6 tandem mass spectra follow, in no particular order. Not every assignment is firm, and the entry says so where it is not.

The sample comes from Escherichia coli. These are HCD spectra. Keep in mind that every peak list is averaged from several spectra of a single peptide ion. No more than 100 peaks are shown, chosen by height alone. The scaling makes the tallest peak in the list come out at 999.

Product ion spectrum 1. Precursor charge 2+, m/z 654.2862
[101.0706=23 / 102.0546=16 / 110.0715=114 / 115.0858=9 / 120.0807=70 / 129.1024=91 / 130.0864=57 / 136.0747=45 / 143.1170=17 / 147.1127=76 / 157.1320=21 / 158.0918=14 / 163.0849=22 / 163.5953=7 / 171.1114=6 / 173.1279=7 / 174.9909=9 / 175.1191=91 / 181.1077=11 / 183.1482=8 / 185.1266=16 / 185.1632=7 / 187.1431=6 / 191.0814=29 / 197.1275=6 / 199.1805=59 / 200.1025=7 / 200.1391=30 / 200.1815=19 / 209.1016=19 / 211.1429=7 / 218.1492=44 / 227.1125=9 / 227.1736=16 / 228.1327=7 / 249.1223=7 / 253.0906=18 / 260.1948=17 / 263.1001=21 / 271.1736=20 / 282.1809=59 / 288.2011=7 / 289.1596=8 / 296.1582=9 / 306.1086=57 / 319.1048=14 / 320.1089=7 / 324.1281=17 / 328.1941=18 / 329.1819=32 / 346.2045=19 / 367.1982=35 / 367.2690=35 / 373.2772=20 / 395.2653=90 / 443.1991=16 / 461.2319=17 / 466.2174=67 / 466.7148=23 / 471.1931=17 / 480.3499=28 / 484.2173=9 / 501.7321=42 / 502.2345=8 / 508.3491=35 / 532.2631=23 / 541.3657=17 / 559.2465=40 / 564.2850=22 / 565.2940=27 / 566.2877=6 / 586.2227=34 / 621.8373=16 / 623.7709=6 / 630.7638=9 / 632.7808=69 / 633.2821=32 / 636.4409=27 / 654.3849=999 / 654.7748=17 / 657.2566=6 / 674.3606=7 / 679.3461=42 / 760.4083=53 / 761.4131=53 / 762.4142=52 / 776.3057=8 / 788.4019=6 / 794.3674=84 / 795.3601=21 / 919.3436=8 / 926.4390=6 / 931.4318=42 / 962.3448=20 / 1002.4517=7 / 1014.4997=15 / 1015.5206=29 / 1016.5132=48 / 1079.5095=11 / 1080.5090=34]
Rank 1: [Carbamyl]-FDAHDFADQAK (99%)
Modifications: carbamylation on the N-terminus
Molecular formula: C57H78N16O20
Explained intensity: 32%
Order not shown by the fragments: none
Peaks accounted for:
110.07,immonium H
129.10,y1-H2O
794.37,y7
147.11,y1
120.08,immonium F
466.22,y8^2+
306.11,b2
130.09,y1-NH3
218.15,y2
931.43,y8
679.35,y6
501.73,y9^2+
559.25,y10^2+
329.18,y3-NH3
200.14,y2-H2O
191.08,b1
101.07,immonium Q
466.71,y8^2+ isotope
532.26,y5
163.08,a1
795.36,y7 isotope
962.34,b8
346.20,y3
328.19,y3-H2O
471.19,AHDF internal
324.13,DAH internal
461.23,y4
502.23,y9^2+ isotope
776.31,b6
1002.45,y9

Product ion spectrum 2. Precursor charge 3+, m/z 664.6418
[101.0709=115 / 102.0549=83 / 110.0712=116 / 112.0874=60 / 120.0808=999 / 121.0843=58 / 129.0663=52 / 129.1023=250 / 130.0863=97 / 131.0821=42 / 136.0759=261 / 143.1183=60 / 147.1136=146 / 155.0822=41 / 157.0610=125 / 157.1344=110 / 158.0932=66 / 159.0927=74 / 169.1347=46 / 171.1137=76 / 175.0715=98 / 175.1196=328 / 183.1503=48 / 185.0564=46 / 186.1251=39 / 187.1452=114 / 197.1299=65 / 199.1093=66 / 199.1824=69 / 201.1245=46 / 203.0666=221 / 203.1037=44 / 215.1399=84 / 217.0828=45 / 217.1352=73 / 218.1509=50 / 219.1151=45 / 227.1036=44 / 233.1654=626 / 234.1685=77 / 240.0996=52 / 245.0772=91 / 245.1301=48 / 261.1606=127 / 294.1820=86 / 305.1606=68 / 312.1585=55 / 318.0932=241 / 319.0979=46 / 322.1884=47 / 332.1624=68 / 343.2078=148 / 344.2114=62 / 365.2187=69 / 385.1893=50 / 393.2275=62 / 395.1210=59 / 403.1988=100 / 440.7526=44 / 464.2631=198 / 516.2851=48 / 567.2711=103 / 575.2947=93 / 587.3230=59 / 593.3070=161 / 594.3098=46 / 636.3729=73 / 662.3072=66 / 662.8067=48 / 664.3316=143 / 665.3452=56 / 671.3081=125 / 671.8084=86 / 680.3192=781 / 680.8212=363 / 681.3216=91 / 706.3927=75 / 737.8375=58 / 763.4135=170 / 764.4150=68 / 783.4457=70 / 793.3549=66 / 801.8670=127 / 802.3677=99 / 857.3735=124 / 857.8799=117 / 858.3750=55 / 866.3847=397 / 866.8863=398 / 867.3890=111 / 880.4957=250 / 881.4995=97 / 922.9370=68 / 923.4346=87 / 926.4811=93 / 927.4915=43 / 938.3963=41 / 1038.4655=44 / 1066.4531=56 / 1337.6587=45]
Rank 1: FIEQDPEGQYGLEAAFR + a sodium ion in place of a proton (+21.982 Da) (site open) (99%)
Peaks accounted for:
120.08,immonium F
680.32,y12^2+
233.17,a2
866.89,y15^2+ isotope
866.38,y15^2+
680.82,y12^2+ isotope
175.12,y1
136.08,immonium Y
464.26,y4
763.41,y7
593.31,y5
801.87,y14^2+
261.16,b2
671.31,y12-H2O^2+
857.37,y15-H2O^2+
857.88,y15-H2O^2+ isotope
101.07,immonium Q
867.39,y15^2+ 2nd isotope
802.37,y14^2+ isotope
926.48,y8
575.29,y5-H2O
681.32,y12^2+ 2nd isotope
923.43,y16^2+ isotope
671.81,y12-H2O^2+ isotope
102.05,immonium E
234.17,a2 isotope
171.11,GL internal
706.39,y6
305.16,y2-NH3
764.42,y7 isotope
922.94,y16^2+
793.35,y14-NH3^2+
158.09,y1-NH3
393.23,y3
143.12,GL-CO internal
112.09,immonium R-NH3
737.84,y13^2+
121.08,immonium F isotope
1066.45,b9
858.38,y15-H2O^2+ 2nd isotope
322.19,y2
594.31,y5 isotope
219.12,AF internal
1038.47,a9
927.49,y8 isotope
938.40,b8

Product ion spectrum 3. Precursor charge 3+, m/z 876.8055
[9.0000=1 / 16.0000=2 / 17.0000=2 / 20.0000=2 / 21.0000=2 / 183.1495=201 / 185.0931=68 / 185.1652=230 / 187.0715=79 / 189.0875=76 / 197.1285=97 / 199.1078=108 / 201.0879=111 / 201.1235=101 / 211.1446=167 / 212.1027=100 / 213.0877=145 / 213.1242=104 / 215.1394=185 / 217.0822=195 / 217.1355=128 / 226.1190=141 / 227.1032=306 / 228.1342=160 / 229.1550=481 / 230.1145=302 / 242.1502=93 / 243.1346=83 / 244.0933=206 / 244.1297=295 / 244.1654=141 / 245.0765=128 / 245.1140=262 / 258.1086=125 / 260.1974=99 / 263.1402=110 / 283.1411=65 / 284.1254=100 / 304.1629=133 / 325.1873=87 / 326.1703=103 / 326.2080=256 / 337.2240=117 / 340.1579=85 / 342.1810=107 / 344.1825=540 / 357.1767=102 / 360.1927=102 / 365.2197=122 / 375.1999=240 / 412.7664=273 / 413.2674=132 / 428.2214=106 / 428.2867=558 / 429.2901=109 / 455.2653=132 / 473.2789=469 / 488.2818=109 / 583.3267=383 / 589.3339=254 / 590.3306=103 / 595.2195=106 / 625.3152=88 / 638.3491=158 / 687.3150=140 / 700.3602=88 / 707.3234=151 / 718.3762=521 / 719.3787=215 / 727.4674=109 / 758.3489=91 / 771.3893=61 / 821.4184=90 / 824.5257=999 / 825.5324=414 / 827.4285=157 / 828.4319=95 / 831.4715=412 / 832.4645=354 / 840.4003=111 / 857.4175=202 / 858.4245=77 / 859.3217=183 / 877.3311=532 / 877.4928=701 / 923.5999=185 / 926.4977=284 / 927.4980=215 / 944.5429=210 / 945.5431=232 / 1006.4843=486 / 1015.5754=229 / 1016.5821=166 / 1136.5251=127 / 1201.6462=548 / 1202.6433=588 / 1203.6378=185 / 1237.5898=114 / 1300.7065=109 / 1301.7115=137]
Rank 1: SETELFSVQDLIDEVVPSVLPAIK (90%)
Modifications: none
Molecular formula: C119H194N26O40
Explained intensity: 17%
Order not shown by the fragments: S1-E2, T3-F6, S7-D10, L11-V15, S18-L20, P21-A22, I23-K24
Peaks accounted for:
824.53,y8
428.29,y4
825.53,y8 isotope
412.77,y8^2+
217.08,b2
923.60,y9
707.32,b6
413.27,y8^2+ isotope
1136.53,b10
429.29,y4 isotope
727.47,y7
260.20,y2
189.09,a2

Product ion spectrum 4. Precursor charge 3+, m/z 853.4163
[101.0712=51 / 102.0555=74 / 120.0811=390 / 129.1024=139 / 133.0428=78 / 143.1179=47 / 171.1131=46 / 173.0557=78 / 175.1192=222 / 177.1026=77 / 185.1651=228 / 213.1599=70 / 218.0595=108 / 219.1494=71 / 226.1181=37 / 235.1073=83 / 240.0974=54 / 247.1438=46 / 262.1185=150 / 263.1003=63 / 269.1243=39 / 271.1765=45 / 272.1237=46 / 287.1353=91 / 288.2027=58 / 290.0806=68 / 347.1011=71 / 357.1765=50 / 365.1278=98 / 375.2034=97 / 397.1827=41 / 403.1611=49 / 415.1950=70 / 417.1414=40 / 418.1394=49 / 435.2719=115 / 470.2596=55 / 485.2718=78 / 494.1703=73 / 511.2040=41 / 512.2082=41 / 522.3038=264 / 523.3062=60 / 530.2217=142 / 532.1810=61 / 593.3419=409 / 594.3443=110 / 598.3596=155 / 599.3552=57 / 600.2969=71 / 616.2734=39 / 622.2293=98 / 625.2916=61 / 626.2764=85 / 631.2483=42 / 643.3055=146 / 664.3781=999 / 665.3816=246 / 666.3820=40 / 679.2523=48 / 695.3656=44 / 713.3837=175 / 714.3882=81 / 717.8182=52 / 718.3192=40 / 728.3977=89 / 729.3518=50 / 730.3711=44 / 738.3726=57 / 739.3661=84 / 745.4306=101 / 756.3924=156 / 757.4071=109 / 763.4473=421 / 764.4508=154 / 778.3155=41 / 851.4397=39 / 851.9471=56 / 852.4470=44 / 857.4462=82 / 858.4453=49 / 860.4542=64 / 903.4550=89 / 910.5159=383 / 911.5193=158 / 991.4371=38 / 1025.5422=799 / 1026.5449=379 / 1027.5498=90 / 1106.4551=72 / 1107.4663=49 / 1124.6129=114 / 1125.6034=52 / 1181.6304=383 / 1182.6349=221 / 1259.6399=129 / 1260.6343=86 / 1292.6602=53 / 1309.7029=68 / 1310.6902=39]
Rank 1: [Carbamyl]-DKQDLIFGC[Carbamidomethyl]EQGVDFVAASFIR (75%); else DK[Carbamyl]QDLIFGC[Carbamidomethyl]EQGVDFVAASFIR (25%)
The site of the modification is ambiguous.
Peaks accounted for for the leading candidate:
664.38,y6
1025.54,y9
763.45,y7
593.34,y5
120.08,immonium F
1181.63,y11
910.52,y8
1026.54,y9 isotope
522.30,y4
665.38,y6 isotope
175.12,y1
1182.63,y11 isotope
911.52,y8 isotope
756.39,b6
764.45,y7 isotope
643.31,b5
530.22,b4
435.27,y3
1124.61,y10
594.34,y5 isotope
757.41,b6 isotope
218.06,GC[Carbamidomethyl] internal
745.43,y7-H2O
365.13,FGC[Carbamidomethyl] internal
287.14,b2
1027.55,y9 2nd isotope
903.46,b7
728.40,a6
626.28,b5-NH3
739.37,b6-NH3
235.11,SF internal
485.27,KQDL internal
133.04,immonium C(cam)
102.06,immonium E
494.17,FGC[Carbamidomethyl]E internal
347.10,GC[Carbamidomethyl]E internal
219.15,FV-CO internal
415.20,b3
290.08,C[Carbamidomethyl]E internal
1309.70,y12
263.10,DF internal
523.31,y4 isotope
288.20,y2
738.37,b6-H2O
470.26,QDLI internal
1292.66,y12-NH3
717.82,b12^2+
1125.60,y10 isotope
101.07,immonium Q
357.18,QDL internal
418.14,C[Carbamidomethyl]EQ internal
143.12,VA-CO internal
247.14,FV internal
171.11,VA internal
272.12,GVD internal
271.18,y2-NH3
397.18,b3-H2O
718.32,b12^2+ isotope
666.38,y6 2nd isotope
616.27,b10-H2O^2+
1310.69,y12 isotope
269.12,b2-H2O

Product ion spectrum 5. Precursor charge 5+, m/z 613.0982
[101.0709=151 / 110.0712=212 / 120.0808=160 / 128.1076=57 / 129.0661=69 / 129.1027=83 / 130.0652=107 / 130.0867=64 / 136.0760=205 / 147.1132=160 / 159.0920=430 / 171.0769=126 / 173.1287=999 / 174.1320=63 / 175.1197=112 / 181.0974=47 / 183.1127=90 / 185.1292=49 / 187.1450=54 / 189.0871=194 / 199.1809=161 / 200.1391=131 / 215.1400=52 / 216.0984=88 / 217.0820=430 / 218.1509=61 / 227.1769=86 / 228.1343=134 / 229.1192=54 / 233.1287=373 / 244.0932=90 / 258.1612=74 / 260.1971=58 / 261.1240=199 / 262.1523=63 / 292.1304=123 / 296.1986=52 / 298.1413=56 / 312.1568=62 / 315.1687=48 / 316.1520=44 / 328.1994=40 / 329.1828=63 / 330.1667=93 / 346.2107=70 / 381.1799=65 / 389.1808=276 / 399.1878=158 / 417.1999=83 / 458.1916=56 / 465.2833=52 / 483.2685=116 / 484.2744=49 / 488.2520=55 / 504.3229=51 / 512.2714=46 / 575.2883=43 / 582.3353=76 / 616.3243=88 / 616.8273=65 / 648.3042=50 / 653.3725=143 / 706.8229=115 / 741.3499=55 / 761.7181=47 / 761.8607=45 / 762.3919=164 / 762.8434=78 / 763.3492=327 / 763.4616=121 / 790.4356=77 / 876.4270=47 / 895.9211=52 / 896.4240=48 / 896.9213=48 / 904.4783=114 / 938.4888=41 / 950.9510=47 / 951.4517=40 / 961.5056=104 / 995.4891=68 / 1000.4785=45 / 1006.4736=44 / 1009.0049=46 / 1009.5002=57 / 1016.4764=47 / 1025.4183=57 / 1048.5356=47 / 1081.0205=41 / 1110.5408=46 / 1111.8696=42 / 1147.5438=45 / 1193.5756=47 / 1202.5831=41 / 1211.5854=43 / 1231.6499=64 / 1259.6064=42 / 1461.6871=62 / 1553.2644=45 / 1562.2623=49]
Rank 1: TDLSLLNELQQHC[Carbamidomethyl]DFPM[Oxidation]VNHAVHQAK (60%); else TDLSLLNELQQH[Oxidation]C[Carbamidomethyl]DFPMVNHAVHQAK (30%)
The site of the modification is ambiguous.
Peaks accounted for for the leading candidate:
217.08,b2
110.07,immonium H
189.09,a2
120.08,immonium F
147.11,y1
399.19,b4-H2O
101.07,immonium Q
653.37,y6
200.14,y2-H2O
483.27,y4
904.48,y8
330.17,b3
129.10,y1-H2O
417.20,b4
790.44,y7
582.34,y5
346.21,y3
130.09,y1-NH3
329.18,y3-NH3
312.16,b3-H2O
218.15,y2
298.14,DLS-H2O internal
484.27,y4 isotope
512.27,b5-H2O
316.15,DLS internal
328.20,y3-H2O

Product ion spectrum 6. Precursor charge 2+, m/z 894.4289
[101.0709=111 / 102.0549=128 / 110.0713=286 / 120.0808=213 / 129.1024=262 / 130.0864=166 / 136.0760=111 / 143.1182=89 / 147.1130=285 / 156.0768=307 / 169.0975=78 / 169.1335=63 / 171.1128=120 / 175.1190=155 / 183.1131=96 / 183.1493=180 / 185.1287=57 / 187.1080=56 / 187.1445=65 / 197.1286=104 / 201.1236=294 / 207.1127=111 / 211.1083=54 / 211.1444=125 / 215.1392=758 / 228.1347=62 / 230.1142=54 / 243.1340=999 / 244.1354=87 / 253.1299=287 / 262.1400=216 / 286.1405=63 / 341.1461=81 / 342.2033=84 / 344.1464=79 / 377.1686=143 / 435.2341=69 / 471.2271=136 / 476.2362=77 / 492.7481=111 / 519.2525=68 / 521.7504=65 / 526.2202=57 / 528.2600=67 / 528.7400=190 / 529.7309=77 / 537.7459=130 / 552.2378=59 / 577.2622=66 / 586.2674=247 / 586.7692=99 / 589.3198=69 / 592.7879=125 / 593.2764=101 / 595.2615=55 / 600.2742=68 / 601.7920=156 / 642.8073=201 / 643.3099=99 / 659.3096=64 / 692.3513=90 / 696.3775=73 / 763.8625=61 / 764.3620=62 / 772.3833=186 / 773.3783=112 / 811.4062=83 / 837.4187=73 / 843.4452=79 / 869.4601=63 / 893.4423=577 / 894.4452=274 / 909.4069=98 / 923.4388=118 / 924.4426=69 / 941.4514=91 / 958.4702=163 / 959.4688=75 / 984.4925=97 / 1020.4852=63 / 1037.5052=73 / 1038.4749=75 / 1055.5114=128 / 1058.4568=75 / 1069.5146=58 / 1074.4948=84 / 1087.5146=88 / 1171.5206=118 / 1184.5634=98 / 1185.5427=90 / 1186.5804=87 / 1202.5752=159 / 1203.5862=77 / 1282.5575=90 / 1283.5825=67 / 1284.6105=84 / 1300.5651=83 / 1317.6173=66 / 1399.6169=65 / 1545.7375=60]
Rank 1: IEVEDFPAFILVDDK with a potassium ion in place of a proton (+37.956 Da); the site is not settled (99%)
Peaks accounted for:
243.13,b2
215.14,a2
147.11,y1
129.10,y1-H2O
586.27,b5
262.14,y2
120.08,immonium F
130.09,y1-NH3
958.47,y8
1202.58,y10
601.79,y10^2+
102.05,immonium E
1055.51,y9
592.79,y10-H2O^2+
593.28,y10-NH3^2+
1184.56,y10-H2O
941.45,y8-NH3
1185.54,y10-NH3
244.14,b2 isotope
342.20,b3
1300.57,y11-NH3
344.15,VED internal
1203.59,y10 isotope
959.47,y8 isotope
1038.47,y9-NH3
1037.51,y9-H2O
519.25,y9-H2O^2+
528.26,y9^2+
1317.62,y11
659.31,y11^2+
1545.74,y13